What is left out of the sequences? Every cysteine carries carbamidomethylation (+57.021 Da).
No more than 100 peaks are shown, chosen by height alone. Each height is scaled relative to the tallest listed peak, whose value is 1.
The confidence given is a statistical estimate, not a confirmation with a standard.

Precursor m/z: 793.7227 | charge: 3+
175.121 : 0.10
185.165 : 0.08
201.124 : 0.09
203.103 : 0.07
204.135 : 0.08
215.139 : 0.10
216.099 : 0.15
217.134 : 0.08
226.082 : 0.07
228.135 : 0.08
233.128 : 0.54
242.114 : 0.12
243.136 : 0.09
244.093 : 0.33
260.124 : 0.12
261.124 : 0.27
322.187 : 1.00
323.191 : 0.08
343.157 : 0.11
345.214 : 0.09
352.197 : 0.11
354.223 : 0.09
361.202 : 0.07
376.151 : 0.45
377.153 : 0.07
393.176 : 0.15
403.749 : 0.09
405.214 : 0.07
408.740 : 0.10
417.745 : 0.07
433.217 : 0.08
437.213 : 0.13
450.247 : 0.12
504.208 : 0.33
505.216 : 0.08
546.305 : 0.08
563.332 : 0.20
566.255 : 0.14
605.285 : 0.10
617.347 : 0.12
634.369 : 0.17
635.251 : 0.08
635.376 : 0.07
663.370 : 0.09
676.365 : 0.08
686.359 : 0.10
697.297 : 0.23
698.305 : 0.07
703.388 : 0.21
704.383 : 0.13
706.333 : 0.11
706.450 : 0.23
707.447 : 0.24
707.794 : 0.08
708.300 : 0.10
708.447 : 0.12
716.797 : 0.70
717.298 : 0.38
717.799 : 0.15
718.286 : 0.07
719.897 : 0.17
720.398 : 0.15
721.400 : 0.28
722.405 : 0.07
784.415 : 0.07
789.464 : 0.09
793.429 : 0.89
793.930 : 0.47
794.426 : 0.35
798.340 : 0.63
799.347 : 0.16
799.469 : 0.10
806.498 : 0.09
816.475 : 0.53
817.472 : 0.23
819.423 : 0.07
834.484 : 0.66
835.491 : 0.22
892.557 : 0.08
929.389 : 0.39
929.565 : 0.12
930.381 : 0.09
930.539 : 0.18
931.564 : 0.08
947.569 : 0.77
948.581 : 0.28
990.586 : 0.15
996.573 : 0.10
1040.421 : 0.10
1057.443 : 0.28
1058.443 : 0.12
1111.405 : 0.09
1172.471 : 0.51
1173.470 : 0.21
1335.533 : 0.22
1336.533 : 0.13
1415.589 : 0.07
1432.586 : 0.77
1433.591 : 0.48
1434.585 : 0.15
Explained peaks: {"175.121": "y1 +R", "322.187": "y2 +F", "437.213": "y3 +D", "566.255": "y4 +E", "697.297": "y5 +M", "798.340": "y6 +T", "929.389": "y7 +M", "1057.443": "y8 +Q", "1172.471": "y9 +D", "1335.533": "y10 +Y", "1432.586": "y11 +P", "716.797": "y11^2+", "450.247": "b4", "563.332": "b5 +I", "634.369": "b6 +A", "721.400": "b7 +S", "361.202": "b7^2+", "834.484": "b8 +L", "417.745": "b8^2+", "947.569": "b9 +I", "1040.421": "y8-17", "707.794": "y11-18^2+", "433.217": "b4-17", "546.305": "b5-17", "617.347": "b6-17", "703.388": "b7-18", "352.197": "b7-18^2+", "816.475": "b8-18", "408.740": "b8-18^2+", "929.565": "b9-18", "930.539": "b9-17", "201.124": "int SL", "216.099": "int DQ-28", "233.128": "int PY-28", "244.093": "int DQ", "261.124": "int PY", "376.151": "int PYD", "504.208": "int PYDQ", "635.251": "int PYDQM", "323.191": "y2 13C", "377.153": "int PYD 13C", "505.216": "int PYDQ 13C", "635.376": "b6 13C", "698.305": "y5 13C", "708.300": "y11-18^2+ 13C", "717.298": "y11^2+ 13C", "717.799": "y11^2+ 13C2", "722.405": "b7 13C", "799.347": "y6 13C", "817.472": "b8-18 13C", "835.491": "b8 13C", "1058.443": "y8 13C", "1173.470": "y9 13C", "1336.533": "y10 13C", "1433.591": "y11 13C", "1434.585": "y11 13C2"}
Putative peptide: QLAHIASLIPYDQMTMEDFR
Estimated confidence: 99%
Could also be: none
Chemical formula: C105H163N27O32S2
Explained intensity: 70%
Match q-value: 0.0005
Protein: ATP synthase subunit d, mitochondrial (PSYICH_LOCUS6147, A0A9P0CL57)
Order not shown by the fragments: Q1-H4

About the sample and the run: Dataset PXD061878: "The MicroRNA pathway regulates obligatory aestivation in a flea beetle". The material is from Psylliodes chrysocephalus. Sample conditions: material: whole body, adult females (pool of 4). Enzyme used for proteolysis: trypsin. MS/MS on Q Exactive, fragmentation by HCD.